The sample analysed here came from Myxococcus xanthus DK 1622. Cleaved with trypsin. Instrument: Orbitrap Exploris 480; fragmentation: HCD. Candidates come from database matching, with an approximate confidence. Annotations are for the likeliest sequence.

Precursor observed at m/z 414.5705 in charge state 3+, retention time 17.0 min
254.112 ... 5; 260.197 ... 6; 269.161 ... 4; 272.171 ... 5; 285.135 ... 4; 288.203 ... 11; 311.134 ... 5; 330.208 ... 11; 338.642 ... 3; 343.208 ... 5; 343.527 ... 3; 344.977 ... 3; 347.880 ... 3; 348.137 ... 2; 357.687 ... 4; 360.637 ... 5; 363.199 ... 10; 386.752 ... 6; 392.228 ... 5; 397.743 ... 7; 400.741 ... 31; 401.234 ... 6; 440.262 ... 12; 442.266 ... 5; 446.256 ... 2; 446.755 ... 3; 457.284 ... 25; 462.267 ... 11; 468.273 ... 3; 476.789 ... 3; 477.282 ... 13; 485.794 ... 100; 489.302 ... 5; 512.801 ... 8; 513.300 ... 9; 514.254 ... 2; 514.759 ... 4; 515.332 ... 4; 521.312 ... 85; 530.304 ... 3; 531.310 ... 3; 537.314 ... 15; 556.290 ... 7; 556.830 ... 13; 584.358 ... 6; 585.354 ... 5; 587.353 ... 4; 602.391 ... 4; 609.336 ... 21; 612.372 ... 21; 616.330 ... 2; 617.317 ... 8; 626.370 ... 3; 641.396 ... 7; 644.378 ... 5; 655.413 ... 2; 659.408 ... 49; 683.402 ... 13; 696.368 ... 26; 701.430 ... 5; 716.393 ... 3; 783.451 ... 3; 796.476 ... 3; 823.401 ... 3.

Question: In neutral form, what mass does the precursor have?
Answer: Evaluating 3 × (m/z − 1.00728) gives 1240.690 Da.

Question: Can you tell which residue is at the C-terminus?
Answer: Arginine [R].

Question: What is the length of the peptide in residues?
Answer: 11 amino acid residues.

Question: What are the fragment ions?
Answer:
288.20  y2 +IR
515.33  y4 +NL
644.38  y5 +E
400.74  y6(2+) +R
457.28  y7(2+) +I
485.79  y8(2+) +G
521.31  y9(2+) +A
347.88  y9(3+)
556.83  y10(2+) +A
783.45  y6-NH3
392.23  y6-NH3(2+)
476.79  y8-H2O(2+)
477.28  y8-NH3(2+)
512.80  y9-NH3(2+)
254.11  b3-H2O
311.13  b4-H2O
823.40  b8-H2O
513.30  y9-NH3(2+) 13C

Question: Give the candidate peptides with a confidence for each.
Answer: EAAGIRENLIR [99%]
Another precursor seems to contribute: FHLTGM[Oxidation]PPAPR (3+), giving y2 272.17, b2 285.14, y3 343.21, y4 440.26, y5 537.31, b5 556.29